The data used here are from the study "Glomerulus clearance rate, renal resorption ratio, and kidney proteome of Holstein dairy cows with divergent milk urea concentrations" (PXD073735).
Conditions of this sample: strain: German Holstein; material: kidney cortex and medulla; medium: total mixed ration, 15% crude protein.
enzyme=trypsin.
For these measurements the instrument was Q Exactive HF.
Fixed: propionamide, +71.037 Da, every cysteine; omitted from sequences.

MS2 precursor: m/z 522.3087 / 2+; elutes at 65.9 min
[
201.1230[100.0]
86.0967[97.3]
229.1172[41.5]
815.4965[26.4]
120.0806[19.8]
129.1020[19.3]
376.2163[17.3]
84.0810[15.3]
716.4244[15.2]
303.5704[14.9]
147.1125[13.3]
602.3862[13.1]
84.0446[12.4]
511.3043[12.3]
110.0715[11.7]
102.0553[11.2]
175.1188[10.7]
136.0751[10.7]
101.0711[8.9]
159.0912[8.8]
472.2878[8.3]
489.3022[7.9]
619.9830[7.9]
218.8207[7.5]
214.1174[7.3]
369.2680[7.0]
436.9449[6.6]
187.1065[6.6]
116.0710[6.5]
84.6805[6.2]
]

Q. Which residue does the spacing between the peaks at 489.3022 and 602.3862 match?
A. Difference 113.0840, in line with leucine or isoleucine (L/I) (residue mass 113.0841).

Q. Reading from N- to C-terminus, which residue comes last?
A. Residue: lysine (K).

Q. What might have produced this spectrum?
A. {"DIVNLLTQK": 0.99}

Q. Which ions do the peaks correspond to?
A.
imm Q-NH3: 84.0446
imm K-NH3: 84.0810
imm L/I: 86.0967
imm Q: 101.0711
y1-H2O: 129.1020
y1: 147.1125
a2: 201.1230
internal VN: 214.1174
b2: 229.1172
y3: 376.2163
y4: 489.3022
y5: 602.3862
y6: 716.4244
y7: 815.4965

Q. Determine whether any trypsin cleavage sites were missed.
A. Missed cleavages: none.

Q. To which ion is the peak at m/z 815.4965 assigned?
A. The ion observed at m/z 815.4965 is y7. It represents the last 7 residues (VNLLTQK), charge 1+.

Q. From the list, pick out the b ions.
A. b2.

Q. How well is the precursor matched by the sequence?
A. The mass error is +0.6 ppm, as the calculated m/z is 522.3084.